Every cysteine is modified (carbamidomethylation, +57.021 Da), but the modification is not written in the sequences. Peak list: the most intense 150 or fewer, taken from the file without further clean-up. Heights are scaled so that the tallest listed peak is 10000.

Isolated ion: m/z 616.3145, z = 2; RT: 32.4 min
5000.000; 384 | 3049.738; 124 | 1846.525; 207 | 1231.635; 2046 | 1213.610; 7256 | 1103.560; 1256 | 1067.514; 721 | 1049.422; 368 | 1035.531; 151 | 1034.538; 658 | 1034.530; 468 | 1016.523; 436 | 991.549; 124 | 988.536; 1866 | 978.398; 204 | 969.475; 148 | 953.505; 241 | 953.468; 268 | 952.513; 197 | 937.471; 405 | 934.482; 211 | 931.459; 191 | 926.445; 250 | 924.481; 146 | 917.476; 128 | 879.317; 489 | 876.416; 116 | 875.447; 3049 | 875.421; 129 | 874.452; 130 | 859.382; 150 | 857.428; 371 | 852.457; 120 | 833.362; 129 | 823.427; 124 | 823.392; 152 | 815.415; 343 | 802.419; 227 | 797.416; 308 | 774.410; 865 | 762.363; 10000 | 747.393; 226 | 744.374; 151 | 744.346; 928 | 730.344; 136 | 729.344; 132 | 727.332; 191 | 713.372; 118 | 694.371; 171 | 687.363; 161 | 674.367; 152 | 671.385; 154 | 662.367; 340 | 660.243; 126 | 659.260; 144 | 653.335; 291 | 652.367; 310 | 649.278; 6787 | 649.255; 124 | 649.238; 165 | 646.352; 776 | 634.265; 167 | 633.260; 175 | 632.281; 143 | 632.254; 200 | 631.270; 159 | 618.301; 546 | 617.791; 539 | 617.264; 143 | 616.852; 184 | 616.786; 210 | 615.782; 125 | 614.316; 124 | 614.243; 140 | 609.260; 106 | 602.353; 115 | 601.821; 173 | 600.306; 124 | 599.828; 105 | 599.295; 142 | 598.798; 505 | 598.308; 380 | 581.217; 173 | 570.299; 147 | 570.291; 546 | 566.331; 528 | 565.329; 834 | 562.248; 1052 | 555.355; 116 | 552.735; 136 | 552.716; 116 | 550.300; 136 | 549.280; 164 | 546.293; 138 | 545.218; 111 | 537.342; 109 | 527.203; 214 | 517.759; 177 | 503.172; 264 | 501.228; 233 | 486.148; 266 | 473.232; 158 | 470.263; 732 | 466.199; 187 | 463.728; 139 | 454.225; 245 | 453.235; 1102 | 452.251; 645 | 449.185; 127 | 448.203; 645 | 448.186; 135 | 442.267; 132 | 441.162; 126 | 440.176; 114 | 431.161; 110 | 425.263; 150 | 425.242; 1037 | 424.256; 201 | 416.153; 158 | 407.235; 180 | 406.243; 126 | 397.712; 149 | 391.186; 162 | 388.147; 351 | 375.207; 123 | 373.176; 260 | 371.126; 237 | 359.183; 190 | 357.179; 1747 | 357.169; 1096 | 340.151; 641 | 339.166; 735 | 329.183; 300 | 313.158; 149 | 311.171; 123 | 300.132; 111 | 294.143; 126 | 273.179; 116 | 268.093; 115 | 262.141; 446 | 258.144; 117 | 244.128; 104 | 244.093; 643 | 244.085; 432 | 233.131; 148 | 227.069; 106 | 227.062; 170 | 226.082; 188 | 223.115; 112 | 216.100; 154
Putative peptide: QDLILSNGEDK (0.99)
PTMs: none
Molecular formula: C51H86N14O21
Monoisotopic mass: 1230.6092 Da
Cleavages seen: 9 of 10
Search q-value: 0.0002
Precursor neutral mass: 1230.614 Da
Ion assignments:
y(7)	762.363
y(6)	649.278
y(8)	875.447
y(9)	988.536
b(3)	357.179
y(10)	1103.560
b(4)-NH3	453.235
y(5)	562.248
y(7)-H2O	744.346
b(5)-H2O	565.329
b(3)-H2O	339.166
b(4)	470.263
b(10)-H2O	1067.514
y(4)	448.203
b(4)-H2O	452.251
b(2)	244.093
b(3)-NH3	340.151
b(5)-H2O M+1	566.331
y(2)	262.141
y(8)-H2O	857.428
SNGE internal	388.147
b(6)-H2O	652.367
a(3)	329.183
b(9)-NH3	953.468
y(3)-H2O	373.176
y(6)-NH3	632.254
b(2)-H2O	226.082
b(2)-NH3	227.062
y(3)	391.186
y(6)-H2O	631.270
a(2)	216.100
a(4)	442.267
b(8)-H2O	823.427
y(5)-NH3	545.218
y(2)-H2O	244.128

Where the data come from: The sample originates from Adineta vaga. Recorded for this sample: material: whole animal soluble protein extract. Digestion protease: trypsin. Recorded on timsTOF Pro.